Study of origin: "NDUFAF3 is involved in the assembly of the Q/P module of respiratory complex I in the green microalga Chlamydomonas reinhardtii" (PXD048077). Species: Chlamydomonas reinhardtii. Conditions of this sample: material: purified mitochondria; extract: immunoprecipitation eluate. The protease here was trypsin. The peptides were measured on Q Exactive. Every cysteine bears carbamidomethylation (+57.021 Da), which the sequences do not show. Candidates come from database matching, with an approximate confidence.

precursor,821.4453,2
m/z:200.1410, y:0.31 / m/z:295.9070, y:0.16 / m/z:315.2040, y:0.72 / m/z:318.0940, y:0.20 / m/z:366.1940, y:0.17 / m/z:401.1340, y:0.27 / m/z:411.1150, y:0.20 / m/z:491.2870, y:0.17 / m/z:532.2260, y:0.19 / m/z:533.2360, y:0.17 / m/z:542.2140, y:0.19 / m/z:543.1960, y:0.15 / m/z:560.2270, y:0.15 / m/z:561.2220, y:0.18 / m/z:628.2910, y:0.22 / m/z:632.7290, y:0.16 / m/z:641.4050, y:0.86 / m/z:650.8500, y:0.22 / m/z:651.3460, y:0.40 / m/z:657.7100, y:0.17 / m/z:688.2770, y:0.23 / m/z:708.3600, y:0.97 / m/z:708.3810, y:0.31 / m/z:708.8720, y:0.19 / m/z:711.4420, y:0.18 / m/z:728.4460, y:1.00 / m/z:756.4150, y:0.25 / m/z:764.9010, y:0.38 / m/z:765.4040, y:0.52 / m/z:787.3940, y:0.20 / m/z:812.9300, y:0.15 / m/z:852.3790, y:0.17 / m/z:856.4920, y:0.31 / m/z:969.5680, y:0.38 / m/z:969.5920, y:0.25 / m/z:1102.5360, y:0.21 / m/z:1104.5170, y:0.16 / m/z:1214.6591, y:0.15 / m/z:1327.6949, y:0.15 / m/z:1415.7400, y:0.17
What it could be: {"LIN(+0.98)SDEIQSAVRPAK": "probable"}
PTMs: deamidation on N3 | Molecular formula: C70H120N20O25 | Mass error: +1.6 ppm | Bond coverage: 8 of 14 | Source protein: Large ribosomal subunit protein uL4 C-terminal domain-containing protein (CHLRE_09g397697v5, A8J0I0) | Residues: 292-306 | Taxon: Chlamydomonas reinhardtii | Precursor neutral mass: 1640.876 Da
Peaks accounted for:
200.1410: y2-H2O
315.2040: y3
318.0940: int. N(+0.98)SD
641.4050: y6
650.8500: y12²⁺
708.3600: y13²⁺
728.4460: y7
764.9010: y14²⁺
765.4040: y14²⁺ iso1
812.9300: precursor-NH3²⁺
856.4920: y8
969.5920: y9
1327.6949: b12
1415.7400: y13